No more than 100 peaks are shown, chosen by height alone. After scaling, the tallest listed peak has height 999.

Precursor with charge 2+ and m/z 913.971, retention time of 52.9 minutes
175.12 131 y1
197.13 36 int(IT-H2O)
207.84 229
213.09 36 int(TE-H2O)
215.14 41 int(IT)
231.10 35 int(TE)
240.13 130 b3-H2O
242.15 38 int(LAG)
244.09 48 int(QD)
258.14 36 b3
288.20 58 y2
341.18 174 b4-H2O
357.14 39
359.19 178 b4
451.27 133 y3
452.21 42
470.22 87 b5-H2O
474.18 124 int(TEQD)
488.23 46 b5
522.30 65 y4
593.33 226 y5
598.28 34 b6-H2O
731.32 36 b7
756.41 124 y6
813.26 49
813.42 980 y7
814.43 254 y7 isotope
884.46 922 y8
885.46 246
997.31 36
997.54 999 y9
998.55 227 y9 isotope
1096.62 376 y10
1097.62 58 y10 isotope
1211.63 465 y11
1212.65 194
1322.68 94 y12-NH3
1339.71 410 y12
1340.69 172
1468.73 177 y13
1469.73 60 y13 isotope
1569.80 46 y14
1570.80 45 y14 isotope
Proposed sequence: GSITEQDVLAGYAAYLR [99%]
Calculated mass: 1825.9210 Da
Share of listed intensity explained: 87%
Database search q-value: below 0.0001
Source protein: Phosphomannomutase/phosphoglucomutase (manB, A0A9R0P5H0)
Measured neutral mass: 1825.927 Da
Order not shown by the fragments: G1-I3

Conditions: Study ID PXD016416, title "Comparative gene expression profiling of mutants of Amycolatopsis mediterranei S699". Sample: Amycolatopsis mediterranei S699. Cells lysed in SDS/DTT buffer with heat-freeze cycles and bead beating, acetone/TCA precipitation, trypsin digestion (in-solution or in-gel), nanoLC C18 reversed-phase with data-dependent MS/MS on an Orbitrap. Recorded for this sample: material: cells. The peptides result from digestion with trypsin. MS/MS acquired on Q Exactive.